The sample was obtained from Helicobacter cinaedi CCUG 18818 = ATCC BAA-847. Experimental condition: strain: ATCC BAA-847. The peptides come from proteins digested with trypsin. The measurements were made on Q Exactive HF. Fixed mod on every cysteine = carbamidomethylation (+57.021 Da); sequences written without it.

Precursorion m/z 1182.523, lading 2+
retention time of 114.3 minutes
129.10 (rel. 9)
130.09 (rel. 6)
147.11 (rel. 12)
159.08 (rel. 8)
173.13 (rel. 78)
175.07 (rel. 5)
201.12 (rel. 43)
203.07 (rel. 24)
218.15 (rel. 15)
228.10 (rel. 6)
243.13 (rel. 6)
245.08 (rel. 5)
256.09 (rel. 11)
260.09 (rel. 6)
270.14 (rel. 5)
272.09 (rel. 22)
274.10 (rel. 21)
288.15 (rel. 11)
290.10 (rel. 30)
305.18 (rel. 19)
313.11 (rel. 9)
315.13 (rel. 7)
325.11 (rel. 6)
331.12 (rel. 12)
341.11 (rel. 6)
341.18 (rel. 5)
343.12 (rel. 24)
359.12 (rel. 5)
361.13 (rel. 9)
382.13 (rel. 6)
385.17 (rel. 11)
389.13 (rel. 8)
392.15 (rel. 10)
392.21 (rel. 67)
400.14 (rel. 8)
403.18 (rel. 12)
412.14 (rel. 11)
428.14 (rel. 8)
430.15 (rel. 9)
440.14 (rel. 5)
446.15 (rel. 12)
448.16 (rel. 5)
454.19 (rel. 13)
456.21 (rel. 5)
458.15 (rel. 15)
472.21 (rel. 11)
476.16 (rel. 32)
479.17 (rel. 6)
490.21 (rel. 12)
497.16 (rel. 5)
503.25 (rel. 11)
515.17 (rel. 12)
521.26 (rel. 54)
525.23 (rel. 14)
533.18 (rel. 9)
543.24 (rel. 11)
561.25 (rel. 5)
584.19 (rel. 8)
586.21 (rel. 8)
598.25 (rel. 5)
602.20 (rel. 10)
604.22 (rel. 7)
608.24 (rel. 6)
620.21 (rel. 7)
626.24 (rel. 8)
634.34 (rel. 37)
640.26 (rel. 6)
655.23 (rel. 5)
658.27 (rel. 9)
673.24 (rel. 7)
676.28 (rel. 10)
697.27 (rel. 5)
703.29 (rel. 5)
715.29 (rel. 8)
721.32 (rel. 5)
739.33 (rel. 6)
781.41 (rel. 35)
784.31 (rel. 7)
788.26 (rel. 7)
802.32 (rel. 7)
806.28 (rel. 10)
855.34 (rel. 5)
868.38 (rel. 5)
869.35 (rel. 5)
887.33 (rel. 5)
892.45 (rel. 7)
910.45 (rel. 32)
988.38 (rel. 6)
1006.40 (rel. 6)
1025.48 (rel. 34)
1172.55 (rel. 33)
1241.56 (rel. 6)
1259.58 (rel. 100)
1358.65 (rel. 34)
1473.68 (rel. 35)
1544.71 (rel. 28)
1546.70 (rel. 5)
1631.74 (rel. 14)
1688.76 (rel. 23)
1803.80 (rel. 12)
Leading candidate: SISDSADGSADVSFDEFLESSAK
Estimated probability: 0.99
Modified residues: none
Molecular formula: C99H150N24O43
Calculated mass: 2363.0289 Da
Matched intensity: 73%
Bond coverage: 21 of 22
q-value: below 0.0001
Observed mass: 2363.031 Da
Order taken from the database: S1-I2
Ions assigned: {"147.11": "y1", "218.15": "y2", "305.18": "y3", "392.21": "y4", "521.26": "y5", "634.34": "y6", "781.41": "y7", "910.45": "y8", "1025.48": "y9", "1172.55": "y10", "1259.58": "y11", "1358.65": "y12", "1473.68": "y13", "1544.71": "y14", "1631.74": "y15", "1688.76": "y16", "1803.80": "y17", "201.12": "b2", "288.15": "b3", "403.18": "b4", "490.21": "b5", "561.25": "b6", "676.28": "b7", "1006.40": "b11", "129.10": "y1-H2O", "130.09": "y1-NH3", "503.25": "y5-H2O", "892.45": "y8-H2O", "1241.56": "y11-H2O", "270.14": "b3-H2O", "385.17": "b4-H2O", "472.21": "b5-H2O", "543.24": "b6-H2O", "658.27": "b7-H2O", "715.29": "b8-H2O", "802.32": "b9-H2O", "988.38": "b11-H2O", "173.13": "a2", "159.08": "internal SA", "175.07": "internal SS", "203.07": "internal SD", "243.13": "internal LE", "245.08": "internal DE", "256.09": "internal DSA-H2O", "260.09": "internal DGS", "272.09": "internal SDS-H2O", "274.10": "internal DSA", "290.10": "internal SDS", "331.12": "internal SADG", "361.13": "internal SDSA", "389.13": "internal DSAD", "392.15": "internal FDE"}